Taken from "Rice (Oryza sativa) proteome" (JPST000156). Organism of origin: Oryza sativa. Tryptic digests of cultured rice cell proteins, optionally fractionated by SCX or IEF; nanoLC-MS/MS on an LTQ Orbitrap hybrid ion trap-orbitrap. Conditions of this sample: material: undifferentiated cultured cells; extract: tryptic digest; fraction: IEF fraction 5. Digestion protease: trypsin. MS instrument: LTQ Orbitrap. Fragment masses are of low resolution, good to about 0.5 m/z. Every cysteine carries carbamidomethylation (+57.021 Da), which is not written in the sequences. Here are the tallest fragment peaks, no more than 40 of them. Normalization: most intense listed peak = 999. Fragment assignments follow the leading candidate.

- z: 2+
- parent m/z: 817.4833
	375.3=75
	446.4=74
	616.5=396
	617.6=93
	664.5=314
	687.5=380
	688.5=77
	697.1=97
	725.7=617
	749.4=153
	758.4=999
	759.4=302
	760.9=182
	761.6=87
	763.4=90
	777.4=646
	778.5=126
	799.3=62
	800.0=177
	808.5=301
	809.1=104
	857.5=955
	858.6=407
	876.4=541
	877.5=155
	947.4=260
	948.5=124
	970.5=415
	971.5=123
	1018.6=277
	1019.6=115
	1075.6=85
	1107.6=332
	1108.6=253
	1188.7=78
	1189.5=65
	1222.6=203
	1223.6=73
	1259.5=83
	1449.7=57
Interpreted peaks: 375.3 (y3), 446.4 (y4), 616.5 (y6), 687.5 (y7), 758.4 (y8), 857.5 (y9), 970.5 (y10), 1107.6 (y11), 1222.6 (y12), 697.1 (y14++), 1449.7 (y15), 725.7 (y15++), 760.9 (y16++), 664.5 (b7), 777.4 (b8), 876.4 (b9), 947.4 (b10), 1018.6 (b11), 1075.6 (b12), 1188.7 (b13), 1259.5 (b14), 749.4 (a8), 808.5 (prec-H2O++), 617.6 (y6 isotope), 688.5 (y7 isotope), 759.4 (y8 isotope), 778.5 (b8 isotope), 858.6 (y9 isotope), 877.5 (b9 isotope), 948.5 (b10 isotope), 971.5 (y10 isotope), 1019.6 (b11 isotope), 1108.6 (y11 isotope), 1189.5 (b13 isotope), 1223.6 (y12 isotope)
Putative IDs: {"IAGGLDHLVAAGLASLR": "99%"}
Modified residues: none
Molecular formula: C72H124N22O21
Theoretical neutral mass: 1632.9311 Da
Error: +12.8 ppm
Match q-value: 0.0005
Protein match: Acidic leucine-rich nuclear phosphoprotein 32-related protein 1 (Os07g0607800, Q6YSF3)
Location: 84-100
Protein's organism: Oryza sativa